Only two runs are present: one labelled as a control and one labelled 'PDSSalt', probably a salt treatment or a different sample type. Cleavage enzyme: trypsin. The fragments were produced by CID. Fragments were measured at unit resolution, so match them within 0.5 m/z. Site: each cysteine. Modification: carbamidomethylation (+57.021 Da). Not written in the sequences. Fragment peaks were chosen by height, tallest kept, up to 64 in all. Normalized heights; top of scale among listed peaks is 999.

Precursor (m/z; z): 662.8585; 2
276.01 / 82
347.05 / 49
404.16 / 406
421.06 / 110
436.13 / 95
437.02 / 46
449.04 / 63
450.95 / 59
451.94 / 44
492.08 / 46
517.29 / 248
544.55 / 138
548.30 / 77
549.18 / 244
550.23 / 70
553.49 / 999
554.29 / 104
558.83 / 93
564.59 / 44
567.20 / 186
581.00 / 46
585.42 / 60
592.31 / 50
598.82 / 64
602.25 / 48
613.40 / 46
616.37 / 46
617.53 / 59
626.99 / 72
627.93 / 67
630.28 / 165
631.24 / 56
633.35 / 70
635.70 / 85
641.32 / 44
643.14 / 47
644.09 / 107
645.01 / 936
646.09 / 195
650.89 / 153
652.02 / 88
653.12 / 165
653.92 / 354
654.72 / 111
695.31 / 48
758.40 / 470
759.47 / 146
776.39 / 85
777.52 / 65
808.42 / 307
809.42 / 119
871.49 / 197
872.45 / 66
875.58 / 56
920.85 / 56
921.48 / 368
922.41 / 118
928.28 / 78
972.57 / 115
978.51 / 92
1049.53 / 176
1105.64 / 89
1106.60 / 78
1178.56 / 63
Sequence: [Gln->pyro-Glu]-QPGSTIQILGAEK (confidence 99%)
Formula: C58H97N15O20 | Mass error: -0.7 ppm | Share of listed intensity explained: 47% | Backbone bonds with an ion: 10 of 12 | Observed mass: 1323.702 Da | Residues the ladder does not order: Q1-P2, G3-S4
Matched peaks:
y7+: 758.40
y4+: 404.16
b9+: 921.48
precursor-H2O++: 653.92
b8+: 808.42
y5+: 517.29
b6-H2O+: 549.18
y8+: 871.49
b6+: 567.20
b11+: 1049.53
y6+: 630.28
y7+ iso1: 759.47
b8+ iso1: 809.42
b9+ iso1: 922.41
y9+: 972.57
b5-H2O+: 436.13
y11++: 558.83
b10+: 978.51
y2+: 276.01
y8+ iso1: 872.45
b12+: 1178.56
y6+ iso1: 631.24
y3+: 347.05
b7+: 695.31
y6-NH3+: 613.40